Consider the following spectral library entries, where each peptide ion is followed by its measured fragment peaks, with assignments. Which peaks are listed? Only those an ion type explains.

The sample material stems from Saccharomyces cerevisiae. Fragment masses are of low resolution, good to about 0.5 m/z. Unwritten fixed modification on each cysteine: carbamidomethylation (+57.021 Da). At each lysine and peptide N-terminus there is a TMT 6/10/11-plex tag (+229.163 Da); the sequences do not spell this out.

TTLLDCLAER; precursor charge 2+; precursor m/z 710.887
287.03 / 2 y2-NH3
331.14 / 6 b1
358.24 / 2 y3-NH3
375.13 / 1 y3
432.19 / 6 b2
488.26 / 3 y4
517.27 / 2 a3
545.25 / 13 b3
630.19 / 2 y5-H2O
631.22 / 7 y5-NH3
648.28 / 100 y5
649.33 / 6 y5 isotope
658.34 / 11 b4
701.92 / 35 p-H2O++
755.41 / 2 b5-H2O
763.31 / 9 y6
773.43 / 98 b5
774.55 / 6 b5 isotope
876.56 / 15 y7
933.51 / 10 b6
1046.57 / 9 b7
1090.52 / 20 y9
1091.51 / 2 y9 isotope
1117.59 / 13 b8
1246.64 / 19 b9
1247.60 / 2 b9 isotope
ID confidence: confident